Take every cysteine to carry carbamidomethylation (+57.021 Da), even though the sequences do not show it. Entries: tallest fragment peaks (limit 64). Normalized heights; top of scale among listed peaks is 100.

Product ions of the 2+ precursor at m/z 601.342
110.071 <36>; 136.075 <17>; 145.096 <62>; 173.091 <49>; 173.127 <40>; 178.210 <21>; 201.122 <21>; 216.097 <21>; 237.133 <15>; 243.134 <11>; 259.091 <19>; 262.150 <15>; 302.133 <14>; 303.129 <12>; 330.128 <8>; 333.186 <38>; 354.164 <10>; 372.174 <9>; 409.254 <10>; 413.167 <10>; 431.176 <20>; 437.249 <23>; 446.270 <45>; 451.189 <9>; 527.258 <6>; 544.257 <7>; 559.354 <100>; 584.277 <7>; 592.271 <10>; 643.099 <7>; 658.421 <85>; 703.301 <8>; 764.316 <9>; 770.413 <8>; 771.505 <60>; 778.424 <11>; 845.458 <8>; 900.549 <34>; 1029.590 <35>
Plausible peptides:
1) TAEELVLLASR (confidence 0.99)
PTMs: none; Molecular formula: C52H92N14O18; Theoretical neutral mass: 1200.6714 Da; Share of listed intensity explained: 68%; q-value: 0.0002; Residues whose order the peaks leave open: T1-A2, S10-R11
Annotated peaks:
| m/z | ion |
|---|---|
| 559.354 | y5 |
| 658.421 | y6 |
| 145.096 | a2 |
| 771.505 | y7 |
| 173.091 | b2 |
| 446.270 | y4 |
| 333.186 | y3 |
| 1029.590 | y9 |
| 900.549 | y8 |
| 431.176 | b4 |
| 259.091 | int(EE) |
| 262.150 | y2 |
| 302.133 | b3 |
| 243.134 | int(EL) |
| 354.164 | int(EEL-H2O) |
| 413.167 | b4-H2O |
| 372.174 | int(EEL) |
| 330.128 | int(AEE) |
| 544.257 | b5 |

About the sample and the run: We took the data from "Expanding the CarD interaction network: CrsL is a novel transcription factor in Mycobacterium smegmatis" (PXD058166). The sample analysed here came from Mycolicibacterium smegmatis. Cleaved with trypsin. Run on Orbitrap Fusion Lumos, fragmented with HCD.